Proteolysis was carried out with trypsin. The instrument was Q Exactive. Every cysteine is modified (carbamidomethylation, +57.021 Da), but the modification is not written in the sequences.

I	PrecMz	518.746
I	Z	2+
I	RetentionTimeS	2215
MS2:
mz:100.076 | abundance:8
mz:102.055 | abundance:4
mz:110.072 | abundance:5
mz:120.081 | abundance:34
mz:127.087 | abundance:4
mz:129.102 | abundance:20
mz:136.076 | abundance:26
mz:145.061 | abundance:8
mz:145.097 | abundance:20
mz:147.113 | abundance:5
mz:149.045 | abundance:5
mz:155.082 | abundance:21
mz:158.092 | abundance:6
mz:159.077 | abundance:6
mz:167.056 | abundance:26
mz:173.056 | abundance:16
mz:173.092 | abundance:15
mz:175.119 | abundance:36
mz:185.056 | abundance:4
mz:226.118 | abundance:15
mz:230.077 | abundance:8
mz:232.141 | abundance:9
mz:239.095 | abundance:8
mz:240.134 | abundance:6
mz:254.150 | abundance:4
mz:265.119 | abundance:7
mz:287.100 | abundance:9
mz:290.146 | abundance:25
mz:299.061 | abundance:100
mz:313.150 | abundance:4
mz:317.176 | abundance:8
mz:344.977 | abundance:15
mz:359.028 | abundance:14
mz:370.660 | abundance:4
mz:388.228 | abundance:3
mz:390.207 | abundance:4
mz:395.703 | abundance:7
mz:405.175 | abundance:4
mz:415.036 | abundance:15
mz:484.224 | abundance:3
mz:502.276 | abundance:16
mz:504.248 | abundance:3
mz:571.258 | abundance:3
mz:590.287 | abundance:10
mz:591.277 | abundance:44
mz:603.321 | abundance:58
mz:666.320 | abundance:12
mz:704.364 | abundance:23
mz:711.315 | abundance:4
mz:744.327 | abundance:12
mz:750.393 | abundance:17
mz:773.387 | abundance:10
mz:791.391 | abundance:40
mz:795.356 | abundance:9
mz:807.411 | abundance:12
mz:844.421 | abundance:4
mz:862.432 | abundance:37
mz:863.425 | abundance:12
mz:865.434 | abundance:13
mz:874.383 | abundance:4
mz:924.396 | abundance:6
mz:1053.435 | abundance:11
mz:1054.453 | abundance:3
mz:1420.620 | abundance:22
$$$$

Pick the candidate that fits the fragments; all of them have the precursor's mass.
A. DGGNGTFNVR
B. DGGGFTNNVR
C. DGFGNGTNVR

Answer: B

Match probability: 99%
Ions assigned: 120.081 immonium F, 145.061 a(2), 158.092 y(1)-NH3, 173.056 b(2), 175.119 y(1), 230.077 b(3), 287.100 b(4), 388.228 y(3), 395.703 y(7)-NH3 2+, 502.276 y(4), 603.321 y(5), 750.393 y(6), 807.411 y(7)